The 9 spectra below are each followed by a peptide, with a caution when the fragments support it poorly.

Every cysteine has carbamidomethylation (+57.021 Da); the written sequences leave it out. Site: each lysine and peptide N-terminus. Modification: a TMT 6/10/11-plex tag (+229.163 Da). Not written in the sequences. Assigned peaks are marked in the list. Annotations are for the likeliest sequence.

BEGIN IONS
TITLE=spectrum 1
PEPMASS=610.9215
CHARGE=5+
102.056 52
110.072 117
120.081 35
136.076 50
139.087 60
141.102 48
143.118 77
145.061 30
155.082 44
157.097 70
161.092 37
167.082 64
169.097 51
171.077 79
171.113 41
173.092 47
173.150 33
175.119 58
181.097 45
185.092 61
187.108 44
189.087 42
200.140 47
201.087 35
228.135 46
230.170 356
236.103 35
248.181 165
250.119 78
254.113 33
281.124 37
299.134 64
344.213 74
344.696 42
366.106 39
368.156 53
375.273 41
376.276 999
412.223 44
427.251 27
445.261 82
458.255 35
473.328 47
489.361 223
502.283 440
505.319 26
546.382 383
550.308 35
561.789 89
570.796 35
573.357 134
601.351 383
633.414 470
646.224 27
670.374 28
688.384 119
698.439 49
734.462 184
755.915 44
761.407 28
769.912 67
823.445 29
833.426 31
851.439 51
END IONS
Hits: unidentified

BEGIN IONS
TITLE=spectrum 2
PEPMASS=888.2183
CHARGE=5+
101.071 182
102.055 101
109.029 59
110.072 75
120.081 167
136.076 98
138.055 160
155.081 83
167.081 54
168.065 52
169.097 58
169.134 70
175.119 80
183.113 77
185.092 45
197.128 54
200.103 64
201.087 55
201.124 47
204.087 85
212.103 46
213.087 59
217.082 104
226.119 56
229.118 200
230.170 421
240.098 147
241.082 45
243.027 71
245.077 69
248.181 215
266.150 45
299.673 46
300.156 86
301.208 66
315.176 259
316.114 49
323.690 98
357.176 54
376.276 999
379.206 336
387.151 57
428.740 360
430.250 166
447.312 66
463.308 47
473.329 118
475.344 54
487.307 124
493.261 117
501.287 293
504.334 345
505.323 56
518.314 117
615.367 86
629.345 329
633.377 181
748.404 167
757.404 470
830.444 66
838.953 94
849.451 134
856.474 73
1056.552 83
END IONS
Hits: not identified

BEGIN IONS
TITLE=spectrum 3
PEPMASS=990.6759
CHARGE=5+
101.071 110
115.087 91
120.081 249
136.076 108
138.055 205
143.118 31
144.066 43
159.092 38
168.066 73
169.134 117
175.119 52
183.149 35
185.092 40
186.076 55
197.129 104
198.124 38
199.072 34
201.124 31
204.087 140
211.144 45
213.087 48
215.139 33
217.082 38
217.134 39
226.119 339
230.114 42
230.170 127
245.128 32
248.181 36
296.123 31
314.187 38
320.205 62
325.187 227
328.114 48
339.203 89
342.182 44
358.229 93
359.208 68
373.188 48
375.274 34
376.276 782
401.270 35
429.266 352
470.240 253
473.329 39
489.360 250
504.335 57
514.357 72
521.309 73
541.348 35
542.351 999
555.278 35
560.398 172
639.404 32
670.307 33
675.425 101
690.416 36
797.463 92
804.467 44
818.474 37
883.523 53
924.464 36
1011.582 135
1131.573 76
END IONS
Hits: no peptide assigned

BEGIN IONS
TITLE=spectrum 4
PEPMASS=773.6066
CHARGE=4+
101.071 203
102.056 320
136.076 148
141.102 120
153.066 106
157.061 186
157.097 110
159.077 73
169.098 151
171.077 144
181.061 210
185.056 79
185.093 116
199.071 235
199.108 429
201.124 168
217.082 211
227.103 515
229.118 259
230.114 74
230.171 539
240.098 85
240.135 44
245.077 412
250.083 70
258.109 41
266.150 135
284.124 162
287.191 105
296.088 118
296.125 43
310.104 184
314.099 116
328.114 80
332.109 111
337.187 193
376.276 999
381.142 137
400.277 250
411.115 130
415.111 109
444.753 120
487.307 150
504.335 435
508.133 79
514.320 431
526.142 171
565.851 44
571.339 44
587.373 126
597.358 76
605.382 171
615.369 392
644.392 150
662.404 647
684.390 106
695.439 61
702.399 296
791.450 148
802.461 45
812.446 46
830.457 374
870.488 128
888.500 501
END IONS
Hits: unidentified

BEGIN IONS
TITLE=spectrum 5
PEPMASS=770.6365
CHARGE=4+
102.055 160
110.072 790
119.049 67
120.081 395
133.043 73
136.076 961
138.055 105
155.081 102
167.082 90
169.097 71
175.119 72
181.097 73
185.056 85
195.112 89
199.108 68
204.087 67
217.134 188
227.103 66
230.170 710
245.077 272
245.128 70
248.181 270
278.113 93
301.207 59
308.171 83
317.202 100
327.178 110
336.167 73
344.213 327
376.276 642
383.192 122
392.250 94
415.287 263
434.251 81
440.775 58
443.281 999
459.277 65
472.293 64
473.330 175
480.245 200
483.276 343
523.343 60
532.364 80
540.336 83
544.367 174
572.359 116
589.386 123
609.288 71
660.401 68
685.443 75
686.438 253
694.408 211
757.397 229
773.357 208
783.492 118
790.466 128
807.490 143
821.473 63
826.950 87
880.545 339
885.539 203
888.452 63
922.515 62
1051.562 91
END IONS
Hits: unassigned

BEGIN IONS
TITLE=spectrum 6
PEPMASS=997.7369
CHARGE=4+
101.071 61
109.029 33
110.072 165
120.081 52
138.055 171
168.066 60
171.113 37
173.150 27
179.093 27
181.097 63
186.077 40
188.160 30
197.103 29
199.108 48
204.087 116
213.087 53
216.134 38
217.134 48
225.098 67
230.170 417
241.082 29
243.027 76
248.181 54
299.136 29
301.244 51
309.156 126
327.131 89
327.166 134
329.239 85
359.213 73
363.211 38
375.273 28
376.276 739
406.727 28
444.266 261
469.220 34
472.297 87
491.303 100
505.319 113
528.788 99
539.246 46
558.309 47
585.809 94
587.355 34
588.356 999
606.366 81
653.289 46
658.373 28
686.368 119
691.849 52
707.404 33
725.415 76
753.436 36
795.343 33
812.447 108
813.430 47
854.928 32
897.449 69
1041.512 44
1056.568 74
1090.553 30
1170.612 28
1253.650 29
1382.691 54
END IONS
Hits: no peptide assigned

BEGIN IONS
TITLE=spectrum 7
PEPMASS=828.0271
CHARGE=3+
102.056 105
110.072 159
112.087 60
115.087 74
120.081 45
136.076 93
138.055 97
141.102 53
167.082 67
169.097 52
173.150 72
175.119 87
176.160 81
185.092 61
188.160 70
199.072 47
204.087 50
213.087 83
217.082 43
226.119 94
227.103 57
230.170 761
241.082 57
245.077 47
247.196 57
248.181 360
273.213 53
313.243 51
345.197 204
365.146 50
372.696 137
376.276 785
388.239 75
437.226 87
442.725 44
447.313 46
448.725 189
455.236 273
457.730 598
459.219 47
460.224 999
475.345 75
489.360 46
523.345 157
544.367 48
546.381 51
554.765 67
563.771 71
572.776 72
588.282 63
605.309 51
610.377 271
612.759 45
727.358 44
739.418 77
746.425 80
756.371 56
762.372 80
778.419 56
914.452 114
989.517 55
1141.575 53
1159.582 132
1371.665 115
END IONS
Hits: unidentified

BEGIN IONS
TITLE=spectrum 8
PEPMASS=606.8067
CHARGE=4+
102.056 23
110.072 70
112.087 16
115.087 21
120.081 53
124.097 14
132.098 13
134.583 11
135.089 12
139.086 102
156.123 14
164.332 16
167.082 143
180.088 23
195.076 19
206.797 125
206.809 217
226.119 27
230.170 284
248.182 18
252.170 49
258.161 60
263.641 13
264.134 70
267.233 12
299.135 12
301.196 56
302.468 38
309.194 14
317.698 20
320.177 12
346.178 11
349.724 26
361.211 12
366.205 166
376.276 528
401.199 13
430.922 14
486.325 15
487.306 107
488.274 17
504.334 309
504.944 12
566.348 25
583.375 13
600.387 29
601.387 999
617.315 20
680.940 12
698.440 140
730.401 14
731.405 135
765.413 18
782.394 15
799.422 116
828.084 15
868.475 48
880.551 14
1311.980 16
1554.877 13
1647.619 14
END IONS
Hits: unknown

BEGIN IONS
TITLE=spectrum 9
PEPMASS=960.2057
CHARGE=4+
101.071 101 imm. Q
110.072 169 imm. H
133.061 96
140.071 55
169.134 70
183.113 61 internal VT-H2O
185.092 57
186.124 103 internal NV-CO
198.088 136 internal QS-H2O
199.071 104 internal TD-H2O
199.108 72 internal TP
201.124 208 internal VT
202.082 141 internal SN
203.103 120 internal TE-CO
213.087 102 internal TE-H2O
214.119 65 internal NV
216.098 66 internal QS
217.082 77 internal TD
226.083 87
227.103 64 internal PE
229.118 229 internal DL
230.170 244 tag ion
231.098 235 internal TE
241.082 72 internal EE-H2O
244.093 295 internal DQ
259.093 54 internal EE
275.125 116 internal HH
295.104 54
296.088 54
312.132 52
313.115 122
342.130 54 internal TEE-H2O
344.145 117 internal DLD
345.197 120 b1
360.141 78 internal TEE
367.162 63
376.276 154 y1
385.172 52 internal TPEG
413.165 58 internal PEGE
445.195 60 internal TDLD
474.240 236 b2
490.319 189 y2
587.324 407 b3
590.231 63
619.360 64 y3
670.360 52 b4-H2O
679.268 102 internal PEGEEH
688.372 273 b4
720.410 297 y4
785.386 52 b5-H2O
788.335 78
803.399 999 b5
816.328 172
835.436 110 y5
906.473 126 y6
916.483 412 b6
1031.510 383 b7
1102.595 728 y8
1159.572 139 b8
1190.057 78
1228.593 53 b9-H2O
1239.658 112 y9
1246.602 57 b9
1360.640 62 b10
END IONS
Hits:
* DELTDLDQSNVTEETPEGEEHHPVADTENK at M+1 (near certain, 99%)

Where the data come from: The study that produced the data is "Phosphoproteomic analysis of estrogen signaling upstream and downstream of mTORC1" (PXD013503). The sample under study is from Homo sapiens. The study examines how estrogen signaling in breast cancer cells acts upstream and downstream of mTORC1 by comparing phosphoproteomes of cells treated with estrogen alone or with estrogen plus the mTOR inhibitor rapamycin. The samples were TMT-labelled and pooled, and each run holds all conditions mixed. Recorded on Q Exactive.